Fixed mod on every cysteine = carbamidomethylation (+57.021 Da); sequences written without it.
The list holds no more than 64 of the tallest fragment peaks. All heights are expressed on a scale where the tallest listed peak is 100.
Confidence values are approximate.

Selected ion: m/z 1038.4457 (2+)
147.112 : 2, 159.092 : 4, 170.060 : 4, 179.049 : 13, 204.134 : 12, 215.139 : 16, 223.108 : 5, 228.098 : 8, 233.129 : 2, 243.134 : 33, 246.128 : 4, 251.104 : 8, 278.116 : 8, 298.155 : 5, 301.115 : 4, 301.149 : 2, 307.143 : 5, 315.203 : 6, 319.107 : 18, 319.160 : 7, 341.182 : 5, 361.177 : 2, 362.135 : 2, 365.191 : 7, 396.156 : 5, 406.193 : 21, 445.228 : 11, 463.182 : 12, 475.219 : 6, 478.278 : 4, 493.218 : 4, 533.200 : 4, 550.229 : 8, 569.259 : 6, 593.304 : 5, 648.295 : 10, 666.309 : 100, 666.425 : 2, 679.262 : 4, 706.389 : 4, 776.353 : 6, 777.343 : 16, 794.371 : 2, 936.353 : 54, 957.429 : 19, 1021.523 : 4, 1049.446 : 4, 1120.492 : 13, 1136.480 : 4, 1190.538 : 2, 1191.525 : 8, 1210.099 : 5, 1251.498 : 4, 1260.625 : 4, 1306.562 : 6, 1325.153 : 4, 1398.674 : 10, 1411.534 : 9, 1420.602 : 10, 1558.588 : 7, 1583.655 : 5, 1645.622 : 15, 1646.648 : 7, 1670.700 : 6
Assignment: LEYSYNDAYYQPYSDGK [secure, 99%]
Share of listed intensity explained: 55%
Bond coverage: 15 of 16
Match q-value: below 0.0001
Marked peaks: 147.112 -> y_1+, 204.134 -> y_2+, 319.160 -> y_3+, 569.259 -> y_5+, 666.309 -> y_6+, 794.371 -> y_7+, 957.429 -> y_8+, 1120.492 -> y_9+, 1191.525 -> y_10+, 1306.562 -> y_11+, 1420.602 -> y_12+, 1583.655 -> y_13+, 243.134 -> b_2+, 406.193 -> b_3+, 1670.700 -> b_13+, 301.149 -> y_3-H2O+, 648.295 -> y_6-H2O+, 776.353 -> y_7-H2O+, 777.343 -> y_7-NH3+, 475.219 -> b_4-H2O+, 215.139 -> a_2+, 223.108 -> internal YS-CO, 251.104 -> internal YS, 301.115 -> internal NDA, 463.182 -> internal PYSD

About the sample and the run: In terms of species, the sample is from Nematostella vectensis. Protein digestion was performed with trypsin. For these measurements the instrument was Q Exactive and fragmentation was done by HCD.